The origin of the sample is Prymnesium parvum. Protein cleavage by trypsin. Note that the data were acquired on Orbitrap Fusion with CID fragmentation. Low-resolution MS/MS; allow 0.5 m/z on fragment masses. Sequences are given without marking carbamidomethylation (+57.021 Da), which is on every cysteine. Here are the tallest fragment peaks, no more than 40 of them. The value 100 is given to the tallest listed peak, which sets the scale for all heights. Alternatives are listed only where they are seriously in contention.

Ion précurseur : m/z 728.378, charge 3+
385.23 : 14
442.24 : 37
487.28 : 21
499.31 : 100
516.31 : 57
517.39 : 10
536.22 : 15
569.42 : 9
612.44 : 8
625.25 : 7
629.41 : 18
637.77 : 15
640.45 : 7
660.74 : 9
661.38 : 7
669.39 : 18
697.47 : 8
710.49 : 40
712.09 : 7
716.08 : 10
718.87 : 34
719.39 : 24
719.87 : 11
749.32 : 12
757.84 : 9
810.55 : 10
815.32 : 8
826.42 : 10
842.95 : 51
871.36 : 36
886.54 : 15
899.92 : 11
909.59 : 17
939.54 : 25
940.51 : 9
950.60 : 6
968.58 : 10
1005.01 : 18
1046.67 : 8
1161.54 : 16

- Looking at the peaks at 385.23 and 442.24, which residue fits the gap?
  They sit 57.01 apart, and that matches glycine (G) (residue mass 57.02).

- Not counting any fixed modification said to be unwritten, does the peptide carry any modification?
  Modifications to report: none.

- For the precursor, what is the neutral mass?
  Applying (m/z − 1.00728) × 3 yields 2182.112 Da.

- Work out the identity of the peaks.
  {"385.23": "y3", "442.24": "y4", "499.31": "y5", "612.44": "y6", "669.39": "y7", "886.54": "y9", "1161.54": "y11", "637.77": "y12++", "697.47": "b7", "810.55": "b8", "909.59": "b9", "569.42": "b11++", "757.84": "b14++", "842.95": "b16++", "871.36": "b17++", "899.92": "b18++", "1005.01": "b20++", "640.45": "b12-H2O++", "939.54": "b19-H2O++"}

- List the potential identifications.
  {"LGVKPSDLVLDCGCGIGGPLR": "99%"}